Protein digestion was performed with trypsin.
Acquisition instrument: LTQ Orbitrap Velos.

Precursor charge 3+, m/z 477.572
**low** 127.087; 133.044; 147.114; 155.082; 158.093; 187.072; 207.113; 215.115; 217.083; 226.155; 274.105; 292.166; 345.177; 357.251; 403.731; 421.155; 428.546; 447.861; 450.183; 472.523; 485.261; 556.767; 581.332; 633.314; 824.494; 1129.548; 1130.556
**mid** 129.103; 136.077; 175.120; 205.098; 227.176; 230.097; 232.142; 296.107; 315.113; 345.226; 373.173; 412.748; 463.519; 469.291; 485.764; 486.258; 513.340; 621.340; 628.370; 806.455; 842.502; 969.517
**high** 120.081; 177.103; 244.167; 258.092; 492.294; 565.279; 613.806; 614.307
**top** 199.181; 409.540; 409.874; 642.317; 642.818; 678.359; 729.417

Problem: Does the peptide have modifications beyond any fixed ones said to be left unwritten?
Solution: Yes, record carbamidomethylation on C4.

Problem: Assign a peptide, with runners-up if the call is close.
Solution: FGPC(cam)YKGEFLGR
How sure: firm, 99%

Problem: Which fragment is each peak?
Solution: 120.08 immonium F; 127.09 internal GP-CO; 133.04 immonium C(cam); 136.08 immonium Y; 155.08 internal GP; 158.09 y1-NH3; 175.12 y1; 177.10 a2; 187.07 internal GE; 205.10 b2; 215.12 y2-NH3; 230.10 internal PC(cam)-CO; 232.14 y2; 258.09 internal PC(cam); 292.17 internal YK; 315.11 internal GPC(cam); 345.23 y3; 403.73 y7 2+; 409.54 y10 3+; 409.87 y10 3+ isotope; 421.16 internal PC(cam)Y; 428.55 y11 3+; 485.26 y8 2+; 485.76 y8 2+ isotope; 492.29 y4; 556.77 y9-NH3 2+; 565.28 y9 2+; 613.81 y10 2+; 614.31 y10 2+ isotope; 621.34 y5; 633.31 y11-H2O 2+; 642.32 y11 2+; 642.82 y11 2+ isotope; 678.36 y6; 806.46 y7; 969.52 y8; 1129.55 y9; 1130.56 y9 isotope